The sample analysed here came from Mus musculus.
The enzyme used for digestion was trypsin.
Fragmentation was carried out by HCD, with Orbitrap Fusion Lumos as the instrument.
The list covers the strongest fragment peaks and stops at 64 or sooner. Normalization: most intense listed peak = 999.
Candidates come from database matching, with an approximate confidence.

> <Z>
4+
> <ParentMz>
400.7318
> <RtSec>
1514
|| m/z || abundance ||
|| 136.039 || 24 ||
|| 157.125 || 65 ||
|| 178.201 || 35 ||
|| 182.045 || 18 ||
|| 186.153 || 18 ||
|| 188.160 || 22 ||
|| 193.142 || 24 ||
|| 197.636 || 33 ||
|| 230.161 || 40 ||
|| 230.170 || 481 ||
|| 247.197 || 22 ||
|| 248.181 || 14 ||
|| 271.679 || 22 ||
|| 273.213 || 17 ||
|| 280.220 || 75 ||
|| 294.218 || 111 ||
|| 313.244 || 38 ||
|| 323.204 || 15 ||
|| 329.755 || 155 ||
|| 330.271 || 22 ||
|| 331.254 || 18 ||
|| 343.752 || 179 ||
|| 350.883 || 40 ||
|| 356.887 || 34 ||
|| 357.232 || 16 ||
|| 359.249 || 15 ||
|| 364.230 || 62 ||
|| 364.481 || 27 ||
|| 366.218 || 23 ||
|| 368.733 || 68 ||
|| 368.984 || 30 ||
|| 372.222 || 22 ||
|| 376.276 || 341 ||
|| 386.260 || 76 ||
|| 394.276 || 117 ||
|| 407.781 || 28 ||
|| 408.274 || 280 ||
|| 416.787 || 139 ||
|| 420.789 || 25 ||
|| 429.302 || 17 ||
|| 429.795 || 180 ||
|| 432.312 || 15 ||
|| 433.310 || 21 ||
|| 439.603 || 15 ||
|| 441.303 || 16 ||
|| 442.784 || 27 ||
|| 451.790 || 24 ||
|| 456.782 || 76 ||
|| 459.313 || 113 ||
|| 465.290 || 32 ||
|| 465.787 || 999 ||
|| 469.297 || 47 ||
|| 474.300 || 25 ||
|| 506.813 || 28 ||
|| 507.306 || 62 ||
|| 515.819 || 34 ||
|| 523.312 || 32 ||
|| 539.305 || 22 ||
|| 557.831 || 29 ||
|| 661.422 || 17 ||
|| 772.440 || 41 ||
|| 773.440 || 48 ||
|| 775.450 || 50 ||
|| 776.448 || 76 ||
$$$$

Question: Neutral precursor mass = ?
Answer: In daltons, 1598.898, from (m/z − 1.00728) × 4.

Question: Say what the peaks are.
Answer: 376.276 = y1 +K[TMT6plex], 523.312 = y2 +M[Oxidation], 294.218 = b1++ +[TMT6plex]-K[TMT6plex], 343.752 = b2++ +V, 408.274 = b3++ +E, 465.787 = b4++ +D, 539.305 = b5++ +M[Oxidation], 359.249 = y1-NH3, 459.313 = y2-CH4SO, 456.782 = b4-H2O++, 230.170 = tag ion

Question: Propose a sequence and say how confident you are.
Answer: [TMT6plex]-K[TMT6plex]VEDM[Oxidation]M[Oxidation]K[TMT6plex] - 0.99